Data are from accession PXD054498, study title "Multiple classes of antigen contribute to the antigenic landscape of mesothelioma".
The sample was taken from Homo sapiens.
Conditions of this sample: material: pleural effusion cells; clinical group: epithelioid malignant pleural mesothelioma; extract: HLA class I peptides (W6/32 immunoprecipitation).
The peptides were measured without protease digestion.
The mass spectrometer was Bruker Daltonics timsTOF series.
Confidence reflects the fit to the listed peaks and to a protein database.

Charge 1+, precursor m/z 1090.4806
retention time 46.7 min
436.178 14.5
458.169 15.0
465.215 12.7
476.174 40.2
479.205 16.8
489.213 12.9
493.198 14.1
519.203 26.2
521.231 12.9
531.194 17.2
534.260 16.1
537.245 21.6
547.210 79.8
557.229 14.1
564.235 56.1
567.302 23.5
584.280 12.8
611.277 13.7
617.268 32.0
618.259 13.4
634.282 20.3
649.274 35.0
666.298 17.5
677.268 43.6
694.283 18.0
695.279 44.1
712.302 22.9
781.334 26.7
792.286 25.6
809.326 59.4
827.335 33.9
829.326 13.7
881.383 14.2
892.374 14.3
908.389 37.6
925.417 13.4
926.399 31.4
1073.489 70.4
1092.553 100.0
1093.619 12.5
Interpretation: QYSNAFDVF
Posterior probability: 98%
Modified residues: none; Monoisotopic mass: 1089.4767 Da; Precursor error: -3.1 ppm; Share of listed intensity explained: 46%; Backbone bonds with an ion: 4 of 8; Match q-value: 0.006; Protein: Protein Tob1 (TOB1, P50616); Protein positions: 302-310; Organism: Homo sapiens; Precursor neutral mass: 1089.473 Da; Order taken from the database: Q1-S3, F6-V8
Fragment annotation:
- 436.178: YSNA internal
- 465.215: a4
- 476.174: b4-NH3
- 493.198: b4
- 547.210: b5-NH3
- 564.235: b5
- 694.283: b6-NH3
- 695.279: y6-NH3
- 712.302: y6
- 781.334: y7-H2O
- 809.326: b7-NH3
- 908.389: b8-NH3
- 925.417: b8
- 1073.489: prec-NH3